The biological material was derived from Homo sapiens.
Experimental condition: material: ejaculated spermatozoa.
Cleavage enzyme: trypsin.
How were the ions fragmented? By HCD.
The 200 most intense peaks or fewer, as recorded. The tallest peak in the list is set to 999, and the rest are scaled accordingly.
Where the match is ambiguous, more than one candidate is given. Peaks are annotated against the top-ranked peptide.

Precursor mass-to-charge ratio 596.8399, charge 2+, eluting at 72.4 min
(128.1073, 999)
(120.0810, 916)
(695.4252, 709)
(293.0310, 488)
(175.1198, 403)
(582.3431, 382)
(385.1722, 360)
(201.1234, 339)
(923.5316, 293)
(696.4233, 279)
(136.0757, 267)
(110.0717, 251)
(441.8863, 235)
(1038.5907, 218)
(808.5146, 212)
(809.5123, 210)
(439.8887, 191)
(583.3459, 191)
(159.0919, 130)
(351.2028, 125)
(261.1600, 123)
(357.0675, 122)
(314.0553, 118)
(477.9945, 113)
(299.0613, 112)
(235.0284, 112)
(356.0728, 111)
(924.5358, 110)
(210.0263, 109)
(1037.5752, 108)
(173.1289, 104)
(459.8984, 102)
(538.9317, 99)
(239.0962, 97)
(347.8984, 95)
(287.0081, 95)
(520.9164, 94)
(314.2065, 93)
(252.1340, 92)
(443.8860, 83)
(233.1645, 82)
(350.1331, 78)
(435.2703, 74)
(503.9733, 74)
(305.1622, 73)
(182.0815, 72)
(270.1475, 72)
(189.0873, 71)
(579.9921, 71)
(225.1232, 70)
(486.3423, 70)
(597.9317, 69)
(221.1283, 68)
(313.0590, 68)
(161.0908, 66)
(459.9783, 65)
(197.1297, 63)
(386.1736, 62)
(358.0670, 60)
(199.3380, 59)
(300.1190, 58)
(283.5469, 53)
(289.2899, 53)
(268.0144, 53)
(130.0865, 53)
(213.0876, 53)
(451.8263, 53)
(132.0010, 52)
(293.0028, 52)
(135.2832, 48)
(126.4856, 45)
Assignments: 175.1198 (y1 +R), 435.2703 (y3 +LF), 582.3431 (y4 +F), 695.4252 (y5 +L), 808.5146 (y6 +I), 923.5316 (y7 +D), 1037.5752 (y8 +N), 270.1475 (b2 +[Acetyl]-IN), 385.1722 (b3 +D), 305.1622 (y2-NH3), 252.1340 (b2-H2O), 128.1073 (a1), 233.1645 (internal-LF-CO), 261.1600 (internal-LF), 120.0810 (imm. F), 386.1736 (b3 iso1), 583.3459 (y4 iso1), 696.4233 (y5 iso1), 809.5123 (y6 iso1), 924.5358 (y7 iso1)
Best match: [Acetyl]-INDILFLFR
Posterior probability: 99%
Elemental formula: C58H89N13O14; Error: +0.0 ppm; Explained intensity: 51%; Species: Homo sapiens; Measured neutral mass: 1191.665 Da; Residues whose order the peaks leave open: L7-F8